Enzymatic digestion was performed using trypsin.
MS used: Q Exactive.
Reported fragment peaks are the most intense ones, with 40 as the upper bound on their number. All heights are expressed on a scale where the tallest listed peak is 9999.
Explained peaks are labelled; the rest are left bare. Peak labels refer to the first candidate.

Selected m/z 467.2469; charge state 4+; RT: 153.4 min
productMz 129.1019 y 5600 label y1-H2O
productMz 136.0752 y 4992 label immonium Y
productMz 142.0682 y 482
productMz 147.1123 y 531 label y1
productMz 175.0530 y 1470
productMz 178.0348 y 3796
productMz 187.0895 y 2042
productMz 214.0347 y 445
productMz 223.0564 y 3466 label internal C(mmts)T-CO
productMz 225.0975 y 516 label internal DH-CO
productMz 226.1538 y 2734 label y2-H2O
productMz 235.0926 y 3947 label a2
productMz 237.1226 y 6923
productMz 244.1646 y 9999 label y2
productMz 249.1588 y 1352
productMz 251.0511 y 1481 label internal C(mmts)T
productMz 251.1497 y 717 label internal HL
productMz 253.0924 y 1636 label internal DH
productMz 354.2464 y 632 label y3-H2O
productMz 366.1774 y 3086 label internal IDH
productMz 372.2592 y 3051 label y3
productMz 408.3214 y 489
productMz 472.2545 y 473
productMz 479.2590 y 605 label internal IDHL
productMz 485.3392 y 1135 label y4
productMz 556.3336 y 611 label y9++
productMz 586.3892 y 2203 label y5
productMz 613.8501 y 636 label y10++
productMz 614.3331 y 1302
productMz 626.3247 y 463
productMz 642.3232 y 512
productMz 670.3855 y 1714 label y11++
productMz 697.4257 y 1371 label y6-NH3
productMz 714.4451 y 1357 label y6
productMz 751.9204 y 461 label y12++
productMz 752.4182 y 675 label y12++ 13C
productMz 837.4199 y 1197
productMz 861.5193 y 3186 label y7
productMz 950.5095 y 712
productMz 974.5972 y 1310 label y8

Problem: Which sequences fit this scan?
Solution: IC(mmts)TYIDHLFQTIKPK, 99%

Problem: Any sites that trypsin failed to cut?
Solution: No.

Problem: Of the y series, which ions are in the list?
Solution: y1, y2, y3, y4, y5, y6, y7, y8, y9, y10, y11 and y12.

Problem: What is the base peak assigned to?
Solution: At m/z 244.1646: y2, corresponding to the last 2 residues (PK), charge 1+.